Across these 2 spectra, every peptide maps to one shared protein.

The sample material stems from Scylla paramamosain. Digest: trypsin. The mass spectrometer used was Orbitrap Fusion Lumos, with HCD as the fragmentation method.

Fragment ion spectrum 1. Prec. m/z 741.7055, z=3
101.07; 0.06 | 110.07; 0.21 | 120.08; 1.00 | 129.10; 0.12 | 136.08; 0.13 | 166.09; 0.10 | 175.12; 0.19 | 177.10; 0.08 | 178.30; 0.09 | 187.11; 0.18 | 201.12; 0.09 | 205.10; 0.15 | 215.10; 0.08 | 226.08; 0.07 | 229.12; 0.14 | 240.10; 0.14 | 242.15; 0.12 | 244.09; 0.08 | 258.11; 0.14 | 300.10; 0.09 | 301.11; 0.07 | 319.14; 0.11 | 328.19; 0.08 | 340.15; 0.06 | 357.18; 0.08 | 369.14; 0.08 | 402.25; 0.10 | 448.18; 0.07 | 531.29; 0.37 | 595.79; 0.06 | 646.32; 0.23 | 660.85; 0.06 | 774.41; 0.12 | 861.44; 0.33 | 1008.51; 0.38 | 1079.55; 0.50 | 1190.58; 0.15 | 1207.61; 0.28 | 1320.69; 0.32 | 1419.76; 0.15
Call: FGNEQEVVLQAFSKDEVQR - 0.99
Assigned peaks: {"101.07": "immonium Q", "120.08": "immonium F", "175.12": "y1", "177.10": "a2", "201.12": "int(EV-CO)", "205.10": "b2", "226.08": "int(NE-H2O)", "229.12": "int(EV)", "240.10": "int(EQ-H2O)", "242.15": "int(LQ)", "244.09": "int(NE)", "258.11": "int(EQ)", "301.11": "int(GNE)", "319.14": "b3", "328.19": "int(EVV)", "357.18": "int(QEV)", "402.25": "y3", "448.18": "b4", "531.29": "y4", "595.79": "y10-NH3²⁺", "646.32": "y5", "660.85": "y11²⁺", "774.41": "y6", "861.44": "y7", "1008.51": "y8", "1079.55": "y9", "1190.58": "y10-NH3", "1207.61": "y10", "1320.69": "y11", "1419.76": "y12"}

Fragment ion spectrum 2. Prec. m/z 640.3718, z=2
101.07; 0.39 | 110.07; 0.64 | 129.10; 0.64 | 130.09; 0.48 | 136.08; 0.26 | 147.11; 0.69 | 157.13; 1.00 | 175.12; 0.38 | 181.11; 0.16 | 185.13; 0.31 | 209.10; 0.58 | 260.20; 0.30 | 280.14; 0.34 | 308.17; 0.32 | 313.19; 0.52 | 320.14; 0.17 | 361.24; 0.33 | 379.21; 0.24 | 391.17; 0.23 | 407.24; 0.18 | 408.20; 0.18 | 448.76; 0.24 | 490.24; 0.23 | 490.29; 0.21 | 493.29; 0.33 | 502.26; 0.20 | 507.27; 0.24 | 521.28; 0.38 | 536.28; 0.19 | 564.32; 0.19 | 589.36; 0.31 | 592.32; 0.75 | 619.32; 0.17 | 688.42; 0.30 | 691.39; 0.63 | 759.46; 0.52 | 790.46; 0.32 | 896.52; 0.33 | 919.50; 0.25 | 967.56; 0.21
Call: AIQAHAVVETLK - 0.99
Assigned peaks: {"101.07": "immonium Q", "110.07": "immonium H", "129.10": "y1-H2O", "130.09": "y1-NH3", "147.11": "y1", "157.13": "a2", "181.11": "int(AH-CO)", "185.13": "b2", "209.10": "int(AH)", "260.20": "y2", "280.14": "int(AHA)", "308.17": "int(HAV)", "313.19": "b3", "361.24": "y3", "379.21": "int(AHAV)", "407.24": "int(HAVV)", "408.20": "int(QAHA)", "448.76": "y8²⁺", "490.29": "y4", "493.29": "a5", "502.26": "b10-NH3²⁺", "521.28": "b5", "564.32": "a6", "589.36": "y5", "592.32": "b6", "688.42": "y6", "691.39": "b7", "759.46": "y7", "790.46": "b8", "896.52": "y8", "919.50": "b9", "967.56": "y9"}

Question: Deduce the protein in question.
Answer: Transferrin-like domain-containing protein (O3P69_000894, A0AAW0UVA1).

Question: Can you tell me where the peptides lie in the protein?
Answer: FGNEQEVVLQAFSKDEVQR (136-154), AIQAHAVVETLK (344-355).

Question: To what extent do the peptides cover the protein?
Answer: They account for 31 of the protein's 1377 residues (2%).